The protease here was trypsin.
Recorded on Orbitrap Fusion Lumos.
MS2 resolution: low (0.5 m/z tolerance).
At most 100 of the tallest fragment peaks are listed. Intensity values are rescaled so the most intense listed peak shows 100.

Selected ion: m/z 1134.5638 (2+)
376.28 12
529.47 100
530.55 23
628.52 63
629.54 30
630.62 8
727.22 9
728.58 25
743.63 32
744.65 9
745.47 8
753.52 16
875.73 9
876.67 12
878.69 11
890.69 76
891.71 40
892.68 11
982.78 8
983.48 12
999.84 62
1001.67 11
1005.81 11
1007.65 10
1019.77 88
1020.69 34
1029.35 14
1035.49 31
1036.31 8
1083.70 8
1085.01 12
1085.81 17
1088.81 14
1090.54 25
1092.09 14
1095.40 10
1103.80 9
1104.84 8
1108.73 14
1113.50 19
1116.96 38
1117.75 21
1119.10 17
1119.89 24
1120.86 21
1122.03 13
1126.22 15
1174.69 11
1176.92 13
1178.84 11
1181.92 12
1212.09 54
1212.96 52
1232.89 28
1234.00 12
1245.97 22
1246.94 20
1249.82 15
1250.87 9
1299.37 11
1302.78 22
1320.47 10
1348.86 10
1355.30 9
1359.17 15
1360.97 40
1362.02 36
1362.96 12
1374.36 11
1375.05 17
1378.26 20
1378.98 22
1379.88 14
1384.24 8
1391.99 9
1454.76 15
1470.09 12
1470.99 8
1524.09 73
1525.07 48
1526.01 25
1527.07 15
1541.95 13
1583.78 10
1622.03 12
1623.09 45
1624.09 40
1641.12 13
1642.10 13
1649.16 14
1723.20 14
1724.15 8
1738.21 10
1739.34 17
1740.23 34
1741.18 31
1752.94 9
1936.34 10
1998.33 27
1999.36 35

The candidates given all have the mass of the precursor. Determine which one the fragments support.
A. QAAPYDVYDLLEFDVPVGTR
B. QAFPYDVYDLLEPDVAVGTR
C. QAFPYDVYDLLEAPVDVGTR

Select A (QAAPYDVYDLLEFDVPVGTR). The matched b and y ions number 20 for A, 4 for B and 7 for C.

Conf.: confident, 99%
Fragment assignments:
529.47 y5
530.55 y5 isotope
628.52 y6 or b6-18
728.58 b7-17
743.63 y7
744.65 y7 isotope
890.69 y8
891.71 y8 isotope
999.84 y17^2
1019.77 y9
1020.69 y9 isotope
1035.49 y18^2
1108.73 a10
1232.89 b11-17
1234.00 b11-17 isotope
1245.97 y11
1246.94 y11 isotope
1249.82 b11
1250.87 b11 isotope
1360.97 y12
1362.02 y12 isotope
1378.98 b12
1379.88 b12 isotope
1524.09 y13
1525.07 y13 isotope
1623.09 y14
1624.09 y14 isotope
1641.12 b14
1642.10 b14 isotope
1738.21 y15
1998.33 y17
1999.36 y17 isotope